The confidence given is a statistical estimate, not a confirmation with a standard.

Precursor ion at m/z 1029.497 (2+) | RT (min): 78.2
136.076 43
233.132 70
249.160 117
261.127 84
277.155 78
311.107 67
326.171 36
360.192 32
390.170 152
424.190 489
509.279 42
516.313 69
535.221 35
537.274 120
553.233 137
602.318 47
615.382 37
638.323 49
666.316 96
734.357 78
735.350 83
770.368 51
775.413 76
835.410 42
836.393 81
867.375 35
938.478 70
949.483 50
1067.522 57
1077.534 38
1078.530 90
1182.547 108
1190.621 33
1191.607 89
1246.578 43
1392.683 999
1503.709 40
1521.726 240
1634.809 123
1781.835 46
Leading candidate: IYM(ox)IEPIDEYC(cam)VQQLK, 99%
Modified residues: oxidation on M3 and carbamidomethylation on C11 | Chemical formula: C92H144N20O29S2 | Calculated mass: 2056.9850 Da | Explained intensity: 82% | Protein match: Heat shock protein HSP 90-alpha (HSP90AA1, P07900) | Position in protein: 519-534 | Neutral mass: 2056.979 Da | Residues whose order the peaks leave open: I1-Y2, P6-I7, Q13-K16
Explained peaks: imm Y 136.076, internal-M(ox)I-CO 233.132, a2 249.160, internal-M(ox)I 261.127, b2 277.155, internal-YM(ox) 311.107, internal-PID 326.171, b3-CH4SO 360.192, internal-M(ox)IE 390.170, b3 424.190, a4 509.279, y4 516.313, b4 537.274, internal-YM(ox)IE 553.233, b5-CH4SO 602.318, y5 615.382, a5 638.323, b5 666.316, y6 775.413, y7 938.478, y8 1067.522, y9 1182.547, y11 1392.683, y12-H2O 1503.709, y12 1521.726, y13 1634.809, y14 1781.835

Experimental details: Sampled organism(s): Homo sapiens. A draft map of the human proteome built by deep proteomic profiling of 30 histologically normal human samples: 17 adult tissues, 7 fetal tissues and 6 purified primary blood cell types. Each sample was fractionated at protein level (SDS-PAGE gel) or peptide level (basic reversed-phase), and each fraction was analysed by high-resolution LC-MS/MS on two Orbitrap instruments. Conditions of this sample: clinical group: histologically normal; time: fetal; material: liver; extract: basic reversed-phase peptide fractionation; method: basic reversed-phase fractionation, LTQ Orbitrap Elite; fraction: 13. For these spectra the fragmentation method was HCD.